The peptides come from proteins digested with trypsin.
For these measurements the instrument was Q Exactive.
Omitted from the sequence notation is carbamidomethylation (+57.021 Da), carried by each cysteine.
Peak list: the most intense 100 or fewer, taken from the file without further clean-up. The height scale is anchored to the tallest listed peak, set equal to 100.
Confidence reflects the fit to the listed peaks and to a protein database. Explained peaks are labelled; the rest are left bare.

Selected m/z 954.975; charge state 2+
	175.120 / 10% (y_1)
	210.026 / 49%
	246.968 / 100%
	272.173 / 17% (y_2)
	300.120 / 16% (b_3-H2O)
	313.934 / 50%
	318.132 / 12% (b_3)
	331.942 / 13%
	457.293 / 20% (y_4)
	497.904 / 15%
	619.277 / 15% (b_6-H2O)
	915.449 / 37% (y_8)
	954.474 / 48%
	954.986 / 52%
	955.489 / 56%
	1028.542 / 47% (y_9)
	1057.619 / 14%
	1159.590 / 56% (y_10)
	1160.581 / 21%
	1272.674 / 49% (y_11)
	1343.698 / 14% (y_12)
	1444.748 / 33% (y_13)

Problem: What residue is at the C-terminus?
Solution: It is arginine (R).

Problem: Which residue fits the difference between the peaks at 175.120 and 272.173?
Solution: Here the gap is 97.053, a match for proline (P) with its residue mass of 97.053.

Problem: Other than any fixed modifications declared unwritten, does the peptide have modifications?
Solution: No modification to report.

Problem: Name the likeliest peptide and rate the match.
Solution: SETFTALMLEDVDGKPR
How sure: 0.99

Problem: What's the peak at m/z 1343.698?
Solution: The annotation at m/z 1343.698 is y_12, which stands for the last 12 residues (ALMLEDVDGKPR), charge 1+.

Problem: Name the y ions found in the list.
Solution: y1, y2, y4, y8, y9, y10, y11, y12 and y13.